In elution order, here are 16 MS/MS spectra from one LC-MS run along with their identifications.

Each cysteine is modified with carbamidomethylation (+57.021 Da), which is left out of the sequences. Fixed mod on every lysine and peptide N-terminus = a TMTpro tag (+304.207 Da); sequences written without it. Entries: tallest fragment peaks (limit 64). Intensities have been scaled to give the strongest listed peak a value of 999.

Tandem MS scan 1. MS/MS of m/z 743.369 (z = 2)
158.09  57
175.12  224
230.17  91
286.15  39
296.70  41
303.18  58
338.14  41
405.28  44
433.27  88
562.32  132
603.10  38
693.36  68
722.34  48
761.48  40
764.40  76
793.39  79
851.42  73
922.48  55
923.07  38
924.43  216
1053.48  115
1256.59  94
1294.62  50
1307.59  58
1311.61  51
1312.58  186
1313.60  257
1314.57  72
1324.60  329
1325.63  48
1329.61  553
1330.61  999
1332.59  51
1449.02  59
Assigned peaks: 175.12 y(1) +R, 303.18 y(2) +Q, 722.34 y(7), 793.39 y(8) +A, 924.43 y(9) +M, 1053.48 y(10) +E, 433.27 b(1) +Q, 562.32 b(2) +E, 693.36 b(3) +M, 764.40 b(4) +A, 851.42 b(5) +S, 922.48 b(6) +A, 1311.61 b(10), 158.09 y(1)-NH3, 286.15 y(2)-NH3, 1294.62 b(10)-NH3, 405.28 a(1)
Proposed peptides:
  QEMASASSSQR	99%
Precursor neutral mass: 1484.723 Da; Residues whose order the peaks leave open: none

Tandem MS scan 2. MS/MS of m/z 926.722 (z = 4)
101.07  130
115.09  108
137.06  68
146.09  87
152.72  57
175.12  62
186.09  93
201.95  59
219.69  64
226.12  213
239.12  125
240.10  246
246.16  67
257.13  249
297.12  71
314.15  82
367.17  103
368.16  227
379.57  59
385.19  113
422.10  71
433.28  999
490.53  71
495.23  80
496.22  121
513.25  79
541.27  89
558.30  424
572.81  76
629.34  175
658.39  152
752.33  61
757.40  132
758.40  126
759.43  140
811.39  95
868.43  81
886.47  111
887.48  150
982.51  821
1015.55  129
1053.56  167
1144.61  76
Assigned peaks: 175.12 y(1) +R, 246.16 y(2) +A, 558.30 y(5) +PSQ, 629.34 y(6) +A, 757.40 y(7) +Q, 982.51 y(9) +PQ, 1053.56 y(10) +A, 433.28 b(1) +Q, 658.39 b(3) +PQ, 759.43 b(4) +T, 887.48 b(5) +Q, 1015.55 b(6) +Q, 541.27 y(5)-NH3, 868.43 y(8)-NH3, 186.09 int. QG, 226.12 int. PQ, 257.13 int. QQ, 314.15 int. QQG, 385.19 int. QQQ, 101.07 Imm-Q
Proposed peptides:
  QPQTQQQQQQQQQQQGLGQQAPQQAPSQAR	90%
Precursor neutral mass: 3702.859 Da; Residues whose order the peaks leave open: P2-Q3, Q7-Q20, P22-Q23, P26-Q28

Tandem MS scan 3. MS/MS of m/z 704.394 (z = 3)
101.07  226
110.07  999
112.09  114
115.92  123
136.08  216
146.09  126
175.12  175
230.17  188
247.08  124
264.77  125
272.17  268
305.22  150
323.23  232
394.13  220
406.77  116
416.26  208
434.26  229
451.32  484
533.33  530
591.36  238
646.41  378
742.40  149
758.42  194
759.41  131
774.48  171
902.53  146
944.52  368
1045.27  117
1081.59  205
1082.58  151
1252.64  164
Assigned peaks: 175.12 y(1) +R, 416.26 y(3) +QL, 758.42 y(6) +QVD, 944.52 y(8) +SV, 1081.59 y(9) +H, 434.26 b(1) +E, 533.33 b(2) +V, 646.41 b(3) +L, 774.48 b(4) +Q, 902.53 b(5) +Q, 101.07 Imm-Q, 110.07 Imm-H, 112.09 Imm-R-NH3, 305.22 intact tag
Proposed peptides:
  EVLQQQHSVQVDQLR	99%
Precursor neutral mass: 2110.160 Da; Residues whose order the peaks leave open: S8-V9, Q10-D12, Q13-L14

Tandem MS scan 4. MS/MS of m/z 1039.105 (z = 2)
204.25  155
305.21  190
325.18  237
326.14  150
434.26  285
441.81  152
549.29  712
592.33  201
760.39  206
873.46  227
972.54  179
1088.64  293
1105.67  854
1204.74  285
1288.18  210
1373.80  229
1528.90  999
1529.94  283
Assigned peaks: 1105.67 y(7), 1204.74 y(8) +V, 1528.90 y(11) +PNL, 434.26 b(1) +E, 549.29 b(2) +D, 760.39 b(4) +PN, 873.46 b(5) +L, 972.54 b(6) +V, 1088.64 y(7)-NH3
Proposed peptides:
  EDPNLVPSISNKR	90%
Precursor neutral mass: 2076.195 Da; Residues whose order the peaks leave open: P3-N4, P7-R13

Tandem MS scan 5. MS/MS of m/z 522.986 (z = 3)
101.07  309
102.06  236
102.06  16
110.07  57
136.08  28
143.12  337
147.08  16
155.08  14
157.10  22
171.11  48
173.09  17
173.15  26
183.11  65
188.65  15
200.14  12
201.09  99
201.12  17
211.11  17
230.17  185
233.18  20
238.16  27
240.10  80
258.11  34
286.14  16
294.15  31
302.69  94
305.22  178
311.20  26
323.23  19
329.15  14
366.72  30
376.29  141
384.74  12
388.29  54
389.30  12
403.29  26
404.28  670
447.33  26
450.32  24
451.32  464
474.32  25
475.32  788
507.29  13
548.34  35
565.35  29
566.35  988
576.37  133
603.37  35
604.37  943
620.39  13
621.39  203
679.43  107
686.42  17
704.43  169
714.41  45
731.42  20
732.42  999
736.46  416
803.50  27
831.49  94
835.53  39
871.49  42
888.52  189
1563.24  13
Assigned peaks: 451.32 y(1) +K, 566.35 y(2) +D, 679.43 y(3) +I, 736.46 y(4) +G, 835.53 y(5) +V, 404.28 b(1) +V, 475.32 b(2) +A, 604.37 b(3) +E, 732.42 b(4) +Q, 831.49 b(5) +V, 888.52 b(6) +G, 548.34 y(2)-H2O, 714.41 b(4)-H2O, 871.49 b(6)-NH3, 376.29 a(1), 447.33 a(2), 576.37 a(3), 704.43 a(4), 803.50 a(5), 143.12 int. GI-CO, 157.10 int. VG, 171.11 int. GI, 173.09 int. AE-CO, 201.09 int. AE, 240.10 int. EQ-H2O, 258.11 int. EQ, 286.14 int. GID, 329.15 int. AEQ, 101.07 Imm-Q, 102.06 Imm-E, 305.22 intact tag
Proposed peptides:
  VAEQVGIDK	99%
Precursor neutral mass: 1565.936 Da; Residues whose order the peaks leave open: none

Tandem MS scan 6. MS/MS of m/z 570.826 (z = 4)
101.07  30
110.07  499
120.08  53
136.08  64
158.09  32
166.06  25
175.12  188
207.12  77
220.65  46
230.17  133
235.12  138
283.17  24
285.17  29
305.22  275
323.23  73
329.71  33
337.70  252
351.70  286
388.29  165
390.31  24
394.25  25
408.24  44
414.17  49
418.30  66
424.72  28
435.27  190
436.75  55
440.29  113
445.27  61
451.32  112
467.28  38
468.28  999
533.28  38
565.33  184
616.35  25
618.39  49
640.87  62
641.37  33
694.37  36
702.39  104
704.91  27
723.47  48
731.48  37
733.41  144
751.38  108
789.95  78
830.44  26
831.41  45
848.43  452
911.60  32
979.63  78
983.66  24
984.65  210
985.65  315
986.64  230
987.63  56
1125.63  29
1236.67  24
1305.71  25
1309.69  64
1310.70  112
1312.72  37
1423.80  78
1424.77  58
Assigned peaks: 175.12 y(1) +R, 435.27 y(3) +FL, 751.38 y(7), 848.43 y(8) +P, 424.72 y(8)++, 640.87 y(9)++ +K, 704.91 y(10)++ +Q, 733.41 y(11)++ +G, 789.95 y(12)++ +L, 468.28 b(1) +Y, 565.33 b(2) +P, 702.39 b(3) +H, 351.70 b(3)++, 408.24 b(4)++ +L, 436.75 b(5)++ +G, 158.09 y(1)-NH3, 533.28 y(4)-NH3, 831.41 y(8)-NH3, 440.29 a(1), 207.12 int. PH-CO, 235.12 int. PH, 414.17 int. PGGSD, 618.39 int. GQK, 101.07 Imm-Q, 110.07 Imm-H, 120.08 Imm-F, 136.08 Imm-Y, 305.22 intact tag
Proposed peptides:
  YPHLGQKPGGSDFLR	99%
Precursor neutral mass: 2279.275 Da; Residues whose order the peaks leave open: G9-D12, F13-L14

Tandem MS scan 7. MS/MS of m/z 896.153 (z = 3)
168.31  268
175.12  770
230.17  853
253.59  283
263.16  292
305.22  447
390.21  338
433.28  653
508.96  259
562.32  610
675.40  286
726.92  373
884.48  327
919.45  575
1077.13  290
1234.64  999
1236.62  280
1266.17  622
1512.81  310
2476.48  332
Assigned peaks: 175.12 y(1) +R, 390.21 y(3) +TN, 919.45 y(8), 1234.64 y(11) +TTI, 433.28 b(1) +Q, 562.32 b(2) +E, 675.40 b(3) +L, 726.92 b(7)++, 305.22 intact tag
Proposed peptides:
  QELTEKDTTIASLEETNR	90%
Precursor neutral mass: 2685.437 Da; Residues whose order the peaks leave open: T4-D7, T8-I10, A11-E15, T16-N17

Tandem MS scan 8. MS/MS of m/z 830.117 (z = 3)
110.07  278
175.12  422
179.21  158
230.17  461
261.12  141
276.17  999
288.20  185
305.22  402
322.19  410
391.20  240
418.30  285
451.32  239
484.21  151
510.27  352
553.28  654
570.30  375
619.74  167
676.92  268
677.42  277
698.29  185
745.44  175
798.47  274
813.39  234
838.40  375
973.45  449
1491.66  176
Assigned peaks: 175.12 y(1) +R, 276.17 y(2) +T, 391.20 y(3) +D, 973.45 y(8), 1491.66 y(13), 418.30 b(1) +L, 676.92 b(7)++, 798.47 b(9)-NH3++, 698.29 int. PPCLDD, 305.22 intact tag, 677.42 b(7)++ isotope
Proposed peptides:
  LKFPSGNYPPCLDDTR	90%
Precursor neutral mass: 2487.329 Da; Residues whose order the peaks leave open: K2-F3, P4-N7, P9-D13

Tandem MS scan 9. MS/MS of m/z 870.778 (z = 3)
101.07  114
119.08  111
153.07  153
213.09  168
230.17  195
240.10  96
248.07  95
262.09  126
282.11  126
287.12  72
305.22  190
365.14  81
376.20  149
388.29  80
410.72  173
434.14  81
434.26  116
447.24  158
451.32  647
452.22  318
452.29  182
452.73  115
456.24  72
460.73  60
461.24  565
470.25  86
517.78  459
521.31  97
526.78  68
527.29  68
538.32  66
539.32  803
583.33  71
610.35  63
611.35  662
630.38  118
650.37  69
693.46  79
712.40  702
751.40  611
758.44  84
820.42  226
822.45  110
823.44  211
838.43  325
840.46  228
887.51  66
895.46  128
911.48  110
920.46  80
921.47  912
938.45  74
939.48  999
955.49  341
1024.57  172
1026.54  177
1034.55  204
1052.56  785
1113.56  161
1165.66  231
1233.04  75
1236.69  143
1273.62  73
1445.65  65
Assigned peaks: 451.32 y(1) +K, 611.35 y(2) +C, 712.40 y(3) +T, 840.46 y(4) +Q, 955.49 y(5) +D, 1026.54 y(6) +A, 1113.56 y(7) +S, 539.32 b(2) +FS, 751.40 b(4) +PD, 838.43 b(5) +S, 939.48 b(6) +T, 1052.56 b(7) +L, 1165.66 b(8) +L, 1236.69 b(9) +A, 822.45 y(4)-H2O, 823.44 y(4)-NH3, 938.45 y(5)-NH3, 521.31 b(2)-H2O, 820.42 b(5)-H2O, 921.47 b(6)-H2O, 1034.55 b(7)-H2O, 911.48 a(6), 1024.57 a(7), 213.09 int. PD, 248.07 int. CS, 262.09 int. TC, 434.14 int. CSAD, 101.07 Imm-Q, 305.22 intact tag
Proposed peptides:
  FSPDSTLLATCSADQTCK	99%
Precursor neutral mass: 2609.312 Da; Residues whose order the peaks leave open: F1-S2, P3-D4, T10-C11

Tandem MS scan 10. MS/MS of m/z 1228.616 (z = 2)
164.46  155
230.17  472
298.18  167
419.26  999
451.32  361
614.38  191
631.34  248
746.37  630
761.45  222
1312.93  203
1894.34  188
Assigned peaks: 451.32 y(1) +K, 614.38 y(2) +Y, 761.45 y(3) +F, 419.26 b(1) +N, 631.34 b(3) +PD, 746.37 b(4) +D
Proposed peptides:
  NPDDITQEEYGEFYK	90%
Precursor neutral mass: 2455.217 Da; Residues whose order the peaks leave open: P2-D3, I5-E12

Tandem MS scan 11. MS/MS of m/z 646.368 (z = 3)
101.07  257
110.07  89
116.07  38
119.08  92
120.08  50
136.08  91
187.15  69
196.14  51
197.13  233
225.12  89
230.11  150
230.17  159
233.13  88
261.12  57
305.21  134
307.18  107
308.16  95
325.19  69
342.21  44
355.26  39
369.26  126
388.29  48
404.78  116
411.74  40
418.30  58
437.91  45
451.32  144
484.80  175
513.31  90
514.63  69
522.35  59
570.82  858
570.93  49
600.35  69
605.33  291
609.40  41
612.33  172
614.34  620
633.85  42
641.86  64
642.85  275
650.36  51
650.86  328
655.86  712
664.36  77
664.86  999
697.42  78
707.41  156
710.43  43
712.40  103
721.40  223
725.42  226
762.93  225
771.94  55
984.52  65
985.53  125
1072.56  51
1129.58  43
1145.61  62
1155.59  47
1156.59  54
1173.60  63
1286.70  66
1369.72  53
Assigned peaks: 451.32 y(1) +K, 522.35 y(2) +A, 609.40 y(3) +S, 710.43 y(4) +T, 612.33 b(3) +SYG, 725.42 b(4) +I, 985.53 b(6) +PY, 411.74 y(5)-NH3++, 707.41 b(4)-H2O, 136.08 Imm-Y, 305.21 intact tag
Proposed peptides:
  SYGIPYIETSAK	90%
Precursor neutral mass: 1936.082 Da; Residues whose order the peaks leave open: S1-G3, P5-Y6, I7-E8

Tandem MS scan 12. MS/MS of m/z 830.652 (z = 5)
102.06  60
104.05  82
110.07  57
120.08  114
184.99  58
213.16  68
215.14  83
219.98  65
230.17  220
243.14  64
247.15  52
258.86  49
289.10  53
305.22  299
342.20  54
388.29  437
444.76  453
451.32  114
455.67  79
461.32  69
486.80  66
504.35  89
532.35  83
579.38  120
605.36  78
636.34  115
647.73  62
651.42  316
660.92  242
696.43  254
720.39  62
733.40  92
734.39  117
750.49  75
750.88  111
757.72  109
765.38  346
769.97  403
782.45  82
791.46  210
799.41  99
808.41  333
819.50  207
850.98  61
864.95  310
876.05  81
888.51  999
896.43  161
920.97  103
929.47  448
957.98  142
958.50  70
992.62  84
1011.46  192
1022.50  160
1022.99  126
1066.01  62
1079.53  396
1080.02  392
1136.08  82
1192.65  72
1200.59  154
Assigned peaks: 451.32 y(1) +K, 579.38 y(2) +Q, 791.46 y(4) +PD, 888.51 y(5) +P, 444.76 y(5)++, 660.92 y(6)++ +K, 696.43 y(7)++ +A, 769.97 y(8)++ +F, 819.50 y(9)++ +V, 876.05 y(10)++ +I, 636.34 b(3) +AME, 765.38 b(4) +E, 896.43 b(5) +M, 799.41 b(9)-NH3++, 651.42 int. FAK, 750.49 int. VFAK, 102.06 Imm-E, 104.05 Imm-M, 120.08 Imm-F, 305.22 intact tag
Proposed peptides:
  AMEEMNGKDLEGENIEIVFAKPPDQK	90%
Precursor neutral mass: 4148.224 Da; Residues whose order the peaks leave open: A1-E3, N6-E16, P23-D24

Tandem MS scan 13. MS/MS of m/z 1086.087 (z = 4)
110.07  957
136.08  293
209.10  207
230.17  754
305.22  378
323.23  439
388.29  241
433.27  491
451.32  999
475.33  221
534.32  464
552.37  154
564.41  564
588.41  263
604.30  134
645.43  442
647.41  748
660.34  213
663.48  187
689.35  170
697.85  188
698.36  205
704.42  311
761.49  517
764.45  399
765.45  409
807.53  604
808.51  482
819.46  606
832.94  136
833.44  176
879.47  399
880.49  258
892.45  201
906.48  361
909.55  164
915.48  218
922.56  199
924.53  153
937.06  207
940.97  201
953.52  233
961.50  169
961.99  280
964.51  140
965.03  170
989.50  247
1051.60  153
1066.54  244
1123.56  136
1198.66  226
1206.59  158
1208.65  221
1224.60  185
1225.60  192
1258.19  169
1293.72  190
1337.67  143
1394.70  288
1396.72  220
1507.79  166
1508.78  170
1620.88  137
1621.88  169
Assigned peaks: 451.32 y(1) +K, 564.41 y(2) +L, 663.48 y(3) +V, 807.53 y(5) +GS, 922.56 y(6) +D, 1051.60 y(7) +E, 1198.66 y(8) +F, 937.06 y(11)++ +KLE, 433.27 b(1) +Q, 534.32 b(2) +T, 647.41 b(3) +I, 704.42 b(4) +G, 1206.59 b(9)-NH3, 110.07 Imm-H, 305.22 intact tag
Proposed peptides:
  QTIGNSCGTIGLIHAVANNQDKLEFEDGSVLK	90%
Precursor neutral mass: 4340.319 Da; Residues whose order the peaks leave open: N5-D21, K22-E24, G28-S29

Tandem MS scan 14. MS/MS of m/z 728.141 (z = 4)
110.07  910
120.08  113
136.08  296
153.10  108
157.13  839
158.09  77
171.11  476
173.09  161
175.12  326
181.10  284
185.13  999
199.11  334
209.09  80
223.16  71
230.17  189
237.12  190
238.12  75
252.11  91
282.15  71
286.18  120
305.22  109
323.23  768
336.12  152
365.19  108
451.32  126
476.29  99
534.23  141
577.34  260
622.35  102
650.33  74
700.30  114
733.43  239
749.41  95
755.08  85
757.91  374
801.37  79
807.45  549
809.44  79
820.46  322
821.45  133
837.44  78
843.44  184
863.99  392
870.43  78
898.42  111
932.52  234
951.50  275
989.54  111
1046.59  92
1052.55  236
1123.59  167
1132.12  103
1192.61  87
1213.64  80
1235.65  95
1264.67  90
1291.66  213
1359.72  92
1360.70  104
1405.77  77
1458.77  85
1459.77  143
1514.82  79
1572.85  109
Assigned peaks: 175.12 y(1) +R, 476.29 y(4) +TSL, 577.34 y(5) +T, 733.43 y(7) +GV, 820.46 y(8) +S, 951.50 y(9) +M, 1052.55 y(10) +T, 837.44 y(16)++, 158.09 y(1)-NH3, 1192.61 y(12)-H2O, 1359.72 b(24)-NH3++, 336.12 int. YGD, 365.19 int. LNH, 534.23 int. PTYGD, 110.07 Imm-H, 136.08 Imm-Y, 305.22 intact tag
Proposed peptides:
  LATPTYGDLNHLVSATMSGVTTSLR	90%
Precursor neutral mass: 2908.535 Da; Residues whose order the peaks leave open: L1-L9, N10-A15, G19-V20, T22-L24

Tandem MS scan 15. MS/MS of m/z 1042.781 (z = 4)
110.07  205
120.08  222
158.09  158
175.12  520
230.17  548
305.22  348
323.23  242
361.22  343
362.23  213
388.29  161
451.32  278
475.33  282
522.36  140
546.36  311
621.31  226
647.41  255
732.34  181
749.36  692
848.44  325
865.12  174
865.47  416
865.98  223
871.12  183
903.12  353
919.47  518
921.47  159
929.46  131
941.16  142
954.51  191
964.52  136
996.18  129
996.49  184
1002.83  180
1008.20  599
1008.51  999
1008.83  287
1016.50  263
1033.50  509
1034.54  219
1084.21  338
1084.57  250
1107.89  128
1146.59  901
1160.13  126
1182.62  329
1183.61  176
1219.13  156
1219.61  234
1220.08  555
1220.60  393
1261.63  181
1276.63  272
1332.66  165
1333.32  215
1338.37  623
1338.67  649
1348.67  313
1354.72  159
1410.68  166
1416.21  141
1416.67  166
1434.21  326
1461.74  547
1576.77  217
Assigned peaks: 175.12 y(1) +R, 361.22 y(3) +SV, 621.31 y(5) +ME, 749.36 y(6) +Q, 848.44 y(7) +V, 919.47 y(8) +A, 1033.50 y(9) +N, 1146.59 y(10) +L, 1261.63 y(11) +D, 1348.67 y(12) +S, 1461.74 y(13) +L, 1576.77 y(14) +D, 1220.08 y(21)++, 362.23 b(1) +G, 475.33 b(2) +L, 546.36 b(3) +A, 647.41 b(4) +T, 954.51 b(6) +FC, 1182.62 b(8) +LD, 865.47 b(10)++ +KD, 903.12 b(18)+++, 158.09 y(1)-NH3, 732.34 y(6)-NH3, 1016.50 y(9)-NH3, 1084.57 b(14)-NH3++, 120.08 Imm-F, 305.22 intact tag
Proposed peptides:
  GLATFCLDKDALRDEYDDLSDLNAVQMESVR	99%
Precursor neutral mass: 4167.095 Da; Residues whose order the peaks leave open: F5-C6, L7-D8, K9-D10, A11-D17, M27-E28, S29-V30

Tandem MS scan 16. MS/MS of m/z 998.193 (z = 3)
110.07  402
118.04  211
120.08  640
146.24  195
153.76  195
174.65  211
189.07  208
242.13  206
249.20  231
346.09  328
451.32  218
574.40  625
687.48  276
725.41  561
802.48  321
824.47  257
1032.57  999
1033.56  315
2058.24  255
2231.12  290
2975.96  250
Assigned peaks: 725.41 y(6), 824.47 y(7) +V, 574.40 b(3) +VGI, 687.48 b(4) +I, 802.48 b(5) +D, 1032.57 b(7) +DD, 346.09 int. DDD, 110.07 Imm-H, 120.08 Imm-F
Proposed peptides:
  VGIIDDDIFEEDENFLVHLSNVR	90%
Precursor neutral mass: 2991.557 Da; Residues whose order the peaks leave open: V1-I3, I8-L16, H18-R23

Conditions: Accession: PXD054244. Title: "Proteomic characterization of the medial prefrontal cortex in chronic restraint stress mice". Material from Mus musculus was analysed. The sample: material: medial prefrontal cortex. The digest was prepared with trypsin. Acquired on Orbitrap Fusion Lumos.